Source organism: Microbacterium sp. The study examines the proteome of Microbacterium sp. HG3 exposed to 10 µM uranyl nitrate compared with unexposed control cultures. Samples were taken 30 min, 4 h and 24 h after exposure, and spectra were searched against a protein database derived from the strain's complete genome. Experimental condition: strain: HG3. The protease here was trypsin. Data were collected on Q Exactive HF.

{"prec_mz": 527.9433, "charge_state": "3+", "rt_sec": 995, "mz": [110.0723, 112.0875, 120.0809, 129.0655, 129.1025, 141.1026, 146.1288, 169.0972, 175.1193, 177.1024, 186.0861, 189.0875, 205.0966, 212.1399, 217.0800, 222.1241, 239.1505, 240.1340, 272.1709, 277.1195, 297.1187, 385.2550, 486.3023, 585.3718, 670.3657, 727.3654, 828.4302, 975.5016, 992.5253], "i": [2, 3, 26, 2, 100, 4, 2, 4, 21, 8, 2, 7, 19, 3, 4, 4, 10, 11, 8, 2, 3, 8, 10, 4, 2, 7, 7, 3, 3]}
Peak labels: 175.1193 -> y1 +R, 272.1709 -> y2 +P, 992.5253 -> y9, 727.3654 -> y13(2+), 670.3657 -> y6-17, 828.4302 -> y8-17, 975.5016 -> y9-17, 239.1505 -> b2-18, 240.1340 -> b2-17, 120.0809 -> b2-18(2+), 222.1241 -> b4-18(2+), 112.0875 -> imm R-17
Interpretation: KQGFEFGTTTGRPR
How sure: probable, 90%
Could also be: -
PTMs: none | Calculated mass: 1580.8059 Da | Mass error: +1.3 ppm | Intensity explained: 36% | Bond coverage: 4 of 13 | Residues whose order the peaks leave open: Q2-E5, F6-R12